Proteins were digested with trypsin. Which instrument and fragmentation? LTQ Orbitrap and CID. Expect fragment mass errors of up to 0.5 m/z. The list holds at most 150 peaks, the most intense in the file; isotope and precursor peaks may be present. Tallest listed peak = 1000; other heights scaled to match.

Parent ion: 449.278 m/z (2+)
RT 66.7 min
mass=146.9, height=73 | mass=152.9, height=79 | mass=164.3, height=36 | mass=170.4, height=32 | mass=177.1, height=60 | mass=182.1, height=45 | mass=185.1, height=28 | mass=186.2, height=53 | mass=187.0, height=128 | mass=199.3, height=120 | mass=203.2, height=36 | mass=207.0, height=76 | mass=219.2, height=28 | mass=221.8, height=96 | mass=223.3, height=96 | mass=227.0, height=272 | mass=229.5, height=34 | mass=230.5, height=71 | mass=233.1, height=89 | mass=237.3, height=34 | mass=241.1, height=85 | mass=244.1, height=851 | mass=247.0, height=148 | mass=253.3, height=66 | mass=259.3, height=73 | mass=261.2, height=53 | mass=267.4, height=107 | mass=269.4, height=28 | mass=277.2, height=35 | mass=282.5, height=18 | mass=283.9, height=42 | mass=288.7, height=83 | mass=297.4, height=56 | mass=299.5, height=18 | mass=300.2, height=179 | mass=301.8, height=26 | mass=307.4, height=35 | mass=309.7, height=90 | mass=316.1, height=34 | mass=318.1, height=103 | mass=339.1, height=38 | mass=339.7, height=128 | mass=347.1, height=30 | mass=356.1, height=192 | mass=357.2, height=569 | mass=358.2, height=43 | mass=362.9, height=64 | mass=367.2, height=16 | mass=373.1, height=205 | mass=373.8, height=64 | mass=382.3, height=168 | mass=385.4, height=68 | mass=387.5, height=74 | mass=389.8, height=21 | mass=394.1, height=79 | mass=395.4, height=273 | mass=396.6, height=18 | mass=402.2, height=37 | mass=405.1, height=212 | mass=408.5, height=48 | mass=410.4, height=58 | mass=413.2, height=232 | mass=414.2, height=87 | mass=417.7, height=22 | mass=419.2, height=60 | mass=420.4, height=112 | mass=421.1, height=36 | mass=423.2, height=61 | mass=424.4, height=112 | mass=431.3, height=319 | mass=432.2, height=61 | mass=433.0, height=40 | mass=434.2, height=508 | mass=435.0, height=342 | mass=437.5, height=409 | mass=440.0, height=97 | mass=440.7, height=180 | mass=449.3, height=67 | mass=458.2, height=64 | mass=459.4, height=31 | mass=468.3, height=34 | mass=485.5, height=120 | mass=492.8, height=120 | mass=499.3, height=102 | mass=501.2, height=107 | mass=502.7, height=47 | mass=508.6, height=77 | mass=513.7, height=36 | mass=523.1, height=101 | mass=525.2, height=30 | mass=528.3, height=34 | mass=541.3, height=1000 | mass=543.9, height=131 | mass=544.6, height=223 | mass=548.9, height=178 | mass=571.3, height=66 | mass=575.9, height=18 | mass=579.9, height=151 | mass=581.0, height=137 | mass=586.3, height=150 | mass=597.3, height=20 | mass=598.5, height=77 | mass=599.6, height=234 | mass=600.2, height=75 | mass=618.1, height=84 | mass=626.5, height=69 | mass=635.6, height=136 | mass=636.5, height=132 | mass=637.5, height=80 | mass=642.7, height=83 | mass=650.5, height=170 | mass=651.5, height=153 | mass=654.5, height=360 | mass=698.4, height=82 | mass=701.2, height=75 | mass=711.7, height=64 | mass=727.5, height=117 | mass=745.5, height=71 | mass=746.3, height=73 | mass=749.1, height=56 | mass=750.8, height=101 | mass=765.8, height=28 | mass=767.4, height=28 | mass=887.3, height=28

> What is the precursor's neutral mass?
Neutral mass = 2 × (m/z − 1.00728) = 896.541 Da.

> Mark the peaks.
y2 +PK (244.1) | y3 +I (357.2) | y4 +K (485.5) | b2 +VS (187.0) | b3 +E (316.1) | b4 +P (413.2) | b5 +K (541.3) | b6 +I (654.5) | y3 iso1 (358.2) | b4 iso1 (414.2)

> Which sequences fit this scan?
1. VSEPKIPK [fairly confident, 95%]

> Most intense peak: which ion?
The peak at m/z 541.3 is assigned to b5, which represents the first 5 residues (VSEPK), charge 1+.

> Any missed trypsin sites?
1 (after K5).

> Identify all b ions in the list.
b2, b3, b4, b5 and b6.